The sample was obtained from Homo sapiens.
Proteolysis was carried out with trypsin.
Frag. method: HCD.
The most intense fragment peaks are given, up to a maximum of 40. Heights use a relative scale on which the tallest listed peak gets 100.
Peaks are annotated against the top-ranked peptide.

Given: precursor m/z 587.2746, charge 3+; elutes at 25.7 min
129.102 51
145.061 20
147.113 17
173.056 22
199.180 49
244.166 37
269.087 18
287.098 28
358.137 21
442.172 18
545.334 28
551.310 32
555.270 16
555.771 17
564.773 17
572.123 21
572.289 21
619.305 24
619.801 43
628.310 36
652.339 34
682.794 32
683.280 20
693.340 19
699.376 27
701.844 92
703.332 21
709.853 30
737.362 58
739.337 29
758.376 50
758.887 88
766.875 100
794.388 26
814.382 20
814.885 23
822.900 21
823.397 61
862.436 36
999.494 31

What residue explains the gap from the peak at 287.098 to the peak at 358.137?
Gap 71.039: alanine (A), residue mass 71.037.

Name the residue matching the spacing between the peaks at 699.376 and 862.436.
The gap is 163.060, which matches tyrosine (Y), residue mass 163.063.

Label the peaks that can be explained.
701.844: y10++ | 737.362: y11++ | 129.102: y1-H2O+ | 619.801: y9-NH3++ | 628.310: y9++ | 862.436: y6+ | 551.310: y4-NH3+ | 999.494: y7+ | 287.098: b3+ | 699.376: y5+ | 794.388: y12++ | 814.885: y13-NH3++ isotope | 173.056: b2+ | 822.900: y13++ | 358.137: b4+ | 145.061: a2+ | 814.382: y13-NH3++ | 269.087: b3-H2O+ | 147.113: y1+ | 555.771: y8-NH3++

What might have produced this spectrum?
N[+0.9840]GNAFQQHYMRHQK (prob. 99%)